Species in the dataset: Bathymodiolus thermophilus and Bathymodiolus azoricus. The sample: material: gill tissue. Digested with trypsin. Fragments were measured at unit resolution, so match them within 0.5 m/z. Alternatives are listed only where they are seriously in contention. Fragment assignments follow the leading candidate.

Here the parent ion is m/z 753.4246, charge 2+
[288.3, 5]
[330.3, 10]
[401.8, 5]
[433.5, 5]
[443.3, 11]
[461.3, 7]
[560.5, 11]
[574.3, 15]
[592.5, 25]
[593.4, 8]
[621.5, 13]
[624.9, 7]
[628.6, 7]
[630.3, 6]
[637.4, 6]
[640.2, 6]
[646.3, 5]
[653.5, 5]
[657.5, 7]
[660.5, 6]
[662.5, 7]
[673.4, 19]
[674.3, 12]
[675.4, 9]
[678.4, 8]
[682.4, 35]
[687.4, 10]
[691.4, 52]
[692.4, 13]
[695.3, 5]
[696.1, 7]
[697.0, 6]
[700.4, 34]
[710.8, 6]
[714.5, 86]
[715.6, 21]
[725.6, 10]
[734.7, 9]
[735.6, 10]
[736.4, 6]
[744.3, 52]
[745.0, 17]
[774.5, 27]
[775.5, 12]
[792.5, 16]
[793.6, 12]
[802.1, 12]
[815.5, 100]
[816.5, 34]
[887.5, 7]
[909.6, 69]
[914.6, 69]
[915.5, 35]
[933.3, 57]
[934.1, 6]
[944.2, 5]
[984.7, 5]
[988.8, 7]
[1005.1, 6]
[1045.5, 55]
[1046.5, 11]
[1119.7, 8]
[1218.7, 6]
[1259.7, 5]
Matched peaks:
* 288.3 = y2 +LR
* 714.5 = y6
* 815.5 = y7 +T
* 914.6 = y8 +V
* 1045.5 = y9 +M
* 1259.7 = y11 +TL
* 630.3 = y11^2
* 461.3 = b4
* 592.5 = b5 +M
* 691.4 = b6 +V
* 792.5 = b7 +T
* 1218.7 = b11
* 621.5 = y11-18^2
* 330.3 = b3-18
* 443.3 = b4-18
* 574.3 = b5-18
* 673.4 = b6-18
* 774.5 = b7-18
* 744.3 = parent-18^2
* 593.4 = b5 isotope
* 692.4 = b6 isotope
* 715.6 = y6 isotope
* 775.5 = b7-18 isotope
* 816.5 = y7 isotope
* 915.5 = y8 isotope
* 1046.5 = y9 isotope
Possible sequences:
  VFTLMVTPEVTLR (confident)
Monoisotopic mass: 1504.8323 Da | Intensity explained: 61% | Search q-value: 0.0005